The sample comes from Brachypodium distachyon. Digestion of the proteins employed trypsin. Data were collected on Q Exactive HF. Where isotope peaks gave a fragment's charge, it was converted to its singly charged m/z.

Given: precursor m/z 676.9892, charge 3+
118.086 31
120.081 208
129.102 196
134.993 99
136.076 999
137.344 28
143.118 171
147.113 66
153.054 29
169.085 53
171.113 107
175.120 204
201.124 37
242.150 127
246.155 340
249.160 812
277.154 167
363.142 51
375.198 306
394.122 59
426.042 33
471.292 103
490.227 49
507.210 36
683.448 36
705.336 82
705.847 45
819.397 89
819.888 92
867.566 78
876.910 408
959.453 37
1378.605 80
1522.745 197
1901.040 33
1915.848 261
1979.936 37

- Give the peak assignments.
  imm(F): 120.081
imm(Y): 136.076
y1: 175.120
y2: 246.155
a2: 249.160
b2: 277.154
y3: 375.198
internal-YDD: 394.122
y4: 490.227
b4: 507.210
y12^2+: 705.336
b12^2+: 705.847
y14^2+: 819.397
y15^2+: 876.910
y13: 1522.745
y16: 1915.848

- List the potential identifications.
  LYDDLTTGFRN[Deamidated]LEDEAR (confidence 85%); alternatively none of these (confidence 15%)

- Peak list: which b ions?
  b2, b4 and b12.

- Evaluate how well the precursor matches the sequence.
  Calc. m/z 676.9885, error +1.1 ppm.